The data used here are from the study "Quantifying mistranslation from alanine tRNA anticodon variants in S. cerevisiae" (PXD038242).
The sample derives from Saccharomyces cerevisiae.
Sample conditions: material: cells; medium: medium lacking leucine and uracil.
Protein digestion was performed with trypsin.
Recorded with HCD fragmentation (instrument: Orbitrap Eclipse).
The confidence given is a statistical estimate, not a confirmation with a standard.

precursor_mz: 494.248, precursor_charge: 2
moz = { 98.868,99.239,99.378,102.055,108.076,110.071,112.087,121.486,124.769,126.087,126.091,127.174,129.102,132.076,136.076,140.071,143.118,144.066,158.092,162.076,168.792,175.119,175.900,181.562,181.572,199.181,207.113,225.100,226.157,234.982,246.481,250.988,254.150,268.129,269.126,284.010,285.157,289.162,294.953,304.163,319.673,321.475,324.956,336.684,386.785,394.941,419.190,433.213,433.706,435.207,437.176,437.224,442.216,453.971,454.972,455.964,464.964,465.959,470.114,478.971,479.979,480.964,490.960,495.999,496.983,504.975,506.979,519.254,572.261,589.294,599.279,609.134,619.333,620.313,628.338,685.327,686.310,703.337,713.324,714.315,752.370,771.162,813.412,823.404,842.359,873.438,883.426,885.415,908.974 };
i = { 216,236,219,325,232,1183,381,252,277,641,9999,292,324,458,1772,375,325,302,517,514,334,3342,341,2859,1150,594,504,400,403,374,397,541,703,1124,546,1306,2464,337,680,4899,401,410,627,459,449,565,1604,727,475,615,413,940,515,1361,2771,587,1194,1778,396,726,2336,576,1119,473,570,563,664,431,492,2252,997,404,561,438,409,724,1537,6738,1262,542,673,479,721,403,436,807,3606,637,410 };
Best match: NK(ac)NK(ac)DER - probable, 90%
Calculated monoisotopic mass: 986.4781 Da; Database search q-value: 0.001; Species: Saccharomyces cerevisiae; Precursor neutral mass: 986.481 Da; Order not fixed by the main ion series: none
Explained peaks: 102.06 = imm(E), 112.09 = imm(R-NH3), 126.09 = imm(K(ac)-NH3), 143.12 = imm(K(ac)), 158.09 = y1-NH3, 175.12 = y1, 268.13 = b2-NH3, 285.16 = b2, 304.16 = y2, 419.19 = y3, 437.22 = y6 2+, 572.26 = y4-NH3, 589.29 = y4, 685.33 = y5-H2O, 686.31 = y5-NH3, 703.34 = y5, 873.44 = y6